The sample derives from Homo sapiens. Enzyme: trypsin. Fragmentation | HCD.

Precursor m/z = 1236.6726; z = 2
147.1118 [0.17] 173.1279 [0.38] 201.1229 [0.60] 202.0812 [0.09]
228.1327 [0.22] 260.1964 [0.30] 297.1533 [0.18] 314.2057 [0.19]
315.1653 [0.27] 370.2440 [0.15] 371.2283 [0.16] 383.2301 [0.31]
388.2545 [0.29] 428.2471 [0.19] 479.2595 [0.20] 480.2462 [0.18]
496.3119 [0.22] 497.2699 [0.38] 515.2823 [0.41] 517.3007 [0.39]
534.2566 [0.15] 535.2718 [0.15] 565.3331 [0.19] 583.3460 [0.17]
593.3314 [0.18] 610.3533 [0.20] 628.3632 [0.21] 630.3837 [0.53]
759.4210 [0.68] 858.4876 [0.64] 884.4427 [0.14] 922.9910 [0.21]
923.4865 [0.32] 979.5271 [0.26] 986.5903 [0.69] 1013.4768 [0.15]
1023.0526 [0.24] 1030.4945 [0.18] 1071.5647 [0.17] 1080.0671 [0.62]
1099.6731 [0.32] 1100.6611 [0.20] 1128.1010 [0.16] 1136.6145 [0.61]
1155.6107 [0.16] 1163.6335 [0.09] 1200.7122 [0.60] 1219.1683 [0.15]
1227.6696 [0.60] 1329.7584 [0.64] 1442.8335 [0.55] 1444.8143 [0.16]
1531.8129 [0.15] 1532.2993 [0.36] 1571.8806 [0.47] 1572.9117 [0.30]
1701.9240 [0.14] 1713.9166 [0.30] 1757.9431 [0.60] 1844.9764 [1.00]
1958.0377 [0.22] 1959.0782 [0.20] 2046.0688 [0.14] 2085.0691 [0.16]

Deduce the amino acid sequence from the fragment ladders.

The neutral mass calculated from the precursor m/z 1236.6726 and charge 2+ is 2471.331 Da.

y series | from C-terminus | start H2O + H+ (19.018):
y1 147.1118: +128.0940 = K
y2 260.1964: +113.0846 = L/I
y3 388.2545: +128.0581 = Q
y4 517.3007: +129.0462 = E
y5 630.3837: +113.0830 = L/I
y6 759.4210: +129.0373 = E
y7 858.4876: +99.0666 = V
y8 986.5903: +128.1027 = K
y9 1099.6731: +113.0828 = L/I
y10 1200.7122: +101.0391 = T
y11 1329.7584: +129.0462 = E
y12 1442.8335: +113.0751 = L/I
y13 1571.8806: +129.0471 = E
y ion 1757.9431: +186.0625 = possibly W, or A + D, or E + G
y ion 1844.9764: +87.0333 = S
From: last y ion; to: whole peptide (MH+); difference: 627.36 = a gap that this step does not resolve

b series, reading in from the N-terminus, initial value a proton (1.007):
b2 201.1229: +200.1156 = possibly L/I + S, or T + V
b3 314.2057: +113.0828 = L/I
b4 428.2471: +114.0414 = N
b5 515.2823: +87.0352 = S
b6 628.3632: +113.0809 = L/I
b ion 1030.4945: +402.1313 = a gap that this step does not resolve
b ion 1713.9166: +683.4221 = a gap that this step does not resolve
b ion 2085.0691: +371.1525 = a gap that this step does not resolve
Remainder from the last b ion to MH+ minus water: 369.26 = a gap that this step does not resolve

Putting the steps together: [200.1156 Da]LNSLS[186.0625 Da]ELETLKVELEQLK. This is not a full sequence. Mass does not tell L from I, so L stands for either.

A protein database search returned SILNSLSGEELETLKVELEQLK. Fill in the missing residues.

- SI: calculated 200.116, observed 200.1156
- GE: calculated 186.064, observed 186.0625
Whole peptide: calculated 2471.337 Da, measured 2471.331.

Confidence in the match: 99%
Fragment ions: 1844.9764 (y16), 986.5903 (y8), 759.4210 (y6), 858.4876 (y7), 1329.7584 (y11), 1080.0671 (y19++), 1136.6145 (y20++), 201.1229 (b2), 1757.9431 (y15), 1200.7122 (y10), 1227.6696 (precursor-H2O++), 1442.8335 (y12), 630.3837 (y5), 1571.8806 (y13), 515.2823 (b5), 517.3007 (y4), 173.1279 (a2), 497.2699 (b5-H2O), 1099.6731 (y9), 923.4865 (y16++ iso1), 1713.9166 (b16), 260.1964 (y2), 388.2545 (y3), 315.1653 (int LNS), 979.5271 (y17++), 1023.0526 (y18++), 1958.0377 (y17), 228.1327 (int LN), 922.9910 (y16++), 628.3632 (b6), 610.3533 (b6-H2O), 428.2471 (b4), 314.2057 (b3), 1030.4945 (b10), 297.1533 (int LNS-H2O), 147.1118 (y1), 1071.5647 (y19-NH3++), 371.2283 (y3-NH3), 1128.1010 (y20-NH3++), 2085.0691 (b19), 1013.4768 (b10-NH3), 370.2440 (y3-H2O), 884.4427 (b9-NH3), 202.0812 (int NS), 1163.6335 (b21++)